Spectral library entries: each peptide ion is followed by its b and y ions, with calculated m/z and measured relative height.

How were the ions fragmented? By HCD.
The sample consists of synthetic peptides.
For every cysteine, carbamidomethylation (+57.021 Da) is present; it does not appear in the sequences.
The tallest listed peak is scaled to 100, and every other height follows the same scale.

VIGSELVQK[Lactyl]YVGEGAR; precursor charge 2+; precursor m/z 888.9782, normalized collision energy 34
(175.119 24%) y_1+
(213.160 25%) b_2+
(246.156 3%) y_2+
(270.181 11%) b_3+
(303.178 34%) y_3+
(357.213 10%) b_4+
(432.220 6%) y_4+
(486.256 22%) b_5+
(489.242 49%) y_5+
(588.310 30%) y_6+
(599.340 7%) b_6+
(698.408 1%) b_7+
(751.373 55%) y_7+
(826.467 2%) b_8+
(951.489 61%) y_8+
(1079.548 100%) y_9+
(1178.616 83%) y_10+
(1291.700 41%) y_11+
(1420.743 15%) y_12+
(1507.775 8%) y_13+
(1564.797 51%) y_14+
(1677.881 1%) y_15+

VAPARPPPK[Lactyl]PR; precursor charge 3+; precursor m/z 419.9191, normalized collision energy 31
(136.589 2%) y_2++
(171.113 17%) b_2+
(175.119 25%) y_1+
(268.166 1%) b_3+
(272.172 10%) y_2+
(296.682 1%) b_6++
(333.700 1%) y_5++
(382.227 2%) y_6++
(460.277 4%) y_7++
(472.288 2%) y_3+
(495.796 17%) y_8++
(544.322 100%) y_9++
(569.341 6%) y_4+
(579.841 16%) y_10++
(666.393 1%) y_5+
(763.446 9%) y_6+

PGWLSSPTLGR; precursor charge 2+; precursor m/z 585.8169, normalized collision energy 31
(155.081 28%) b_2+
(175.119 39%) y_1+
(232.140 6%) y_2+
(272.166 39%) y_5++
(341.161 28%) b_3+
(345.224 1%) y_3+
(359.198 2%) y_7++
(446.272 2%) y_4+
(454.245 10%) b_4+
(508.780 2%) y_9++
(541.277 8%) b_5+
(543.325 100%) y_5+
(628.309 5%) b_6+
(630.357 24%) y_6+
(717.389 47%) y_7+
(725.362 1%) b_7+
(830.473 29%) y_8+
(1016.552 9%) y_9+
(1073.574 10%) y_10+

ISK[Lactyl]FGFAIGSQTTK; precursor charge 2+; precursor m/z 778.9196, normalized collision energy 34
(147.113 17%) y_1+
(201.123 14%) b_2+
(248.160 8%) y_2+
(349.208 14%) y_3+
(401.239 14%) b_3+
(403.224 8%) y_8++
(477.267 7%) y_4+
(548.308 2%) b_4+
(564.299 15%) y_5+
(605.329 4%) b_5+
(621.320 73%) y_6+
(678.862 3%) y_12++
(734.404 37%) y_7+
(805.441 54%) y_8+
(823.435 3%) b_7+
(952.510 39%) y_9+
(1009.531 100%) y_10+
(1156.600 81%) y_11+
(1356.716 8%) y_12+
(1443.748 6%) y_13+

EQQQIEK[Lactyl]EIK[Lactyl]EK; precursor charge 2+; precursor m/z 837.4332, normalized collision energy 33
(147.113 18%) y_1+
(258.108 24%) b_2+
(276.155 22%) y_2+
(386.167 10%) b_3+
(476.271 78%) y_3+
(514.226 8%) b_4+
(589.356 44%) y_4+
(718.398 48%) y_5+
(918.514 52%) y_6+
(1047.557 100%) y_7+
(1160.641 74%) y_8+
(1288.699 23%) y_9+
(1416.758 18%) y_10+

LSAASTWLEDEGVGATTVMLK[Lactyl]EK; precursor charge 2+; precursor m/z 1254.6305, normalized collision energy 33
(147.113 43%) y_1+
(476.271 86%) y_3+
(589.356 62%) y_4+
(720.396 99%) y_5+
(819.464 41%) y_6+
(920.512 26%) y_7+
(1021.560 41%) y_8+
(1149.618 100%) y_10+
(1305.708 40%) y_12+
(1549.778 43%) y_14+

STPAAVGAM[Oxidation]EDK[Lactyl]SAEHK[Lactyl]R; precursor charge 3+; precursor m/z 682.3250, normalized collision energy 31
(175.119 53%) y_1+
(189.087 62%) b_2+
(256.651 5%) y_3++
(286.140 5%) b_3+
(356.690 5%) y_5++
(357.177 6%) b_4+
(375.235 44%) y_2+
(400.206 13%) y_6++
(428.214 15%) b_5+
(500.265 23%) y_7++
(512.294 34%) y_3+
(527.282 22%) b_6+
(557.778 10%) y_8++
(584.304 14%) b_7+
(623.785 1%) b_12++
(641.337 17%) y_4+
(667.301 2%) b_13++
(695.817 17%) y_10++
(712.374 25%) y_5+
(759.846 100%) y_12++
(799.406 40%) y_6+
(809.380 23%) y_13++
(844.899 25%) y_14++
(880.418 10%) y_15++
(928.944 13%) y_16++
(999.522 29%) y_7+
(1114.549 9%) y_8+
(1243.591 4%) y_9+
(1390.627 2%) y_10+
(1518.685 8%) y_12+

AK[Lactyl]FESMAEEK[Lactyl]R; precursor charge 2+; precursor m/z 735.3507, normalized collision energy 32
(175.119 23%) y_1+
(272.160 100%) b_2+
(375.235 13%) y_2+
(418.203 1%) y_6++
(419.194 1%) b_7++
(419.229 26%) b_3+
(504.278 13%) y_3+
(548.237 1%) b_9++
(548.271 2%) b_4+
(633.320 12%) y_4+
(648.295 1%) b_10++
(699.832 1%) y_10++
(704.357 23%) y_5+
(766.344 2%) b_6+
(835.398 14%) y_6+
(837.381 1%) b_7+
(922.430 47%) y_7+
(966.424 1%) b_8+
(1051.472 41%) y_8+
(1198.541 83%) y_9+

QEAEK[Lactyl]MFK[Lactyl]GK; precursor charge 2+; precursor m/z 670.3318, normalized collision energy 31
(147.113 49%) y_1+
(204.134 98%) y_2+
(258.108 53%) b_2+
(329.146 23%) b_3+
(404.250 91%) y_3+
(441.741 9%) y_6++
(458.188 23%) b_4+
(541.781 4%) y_8++
(551.319 87%) y_4+
(597.279 7%) b_9++
(658.304 8%) b_5+
(682.359 100%) y_5+
(882.475 57%) y_6+
(1011.518 39%) y_7+
(1082.555 44%) y_8+
(1136.529 1%) b_8+
(1211.598 9%) y_9+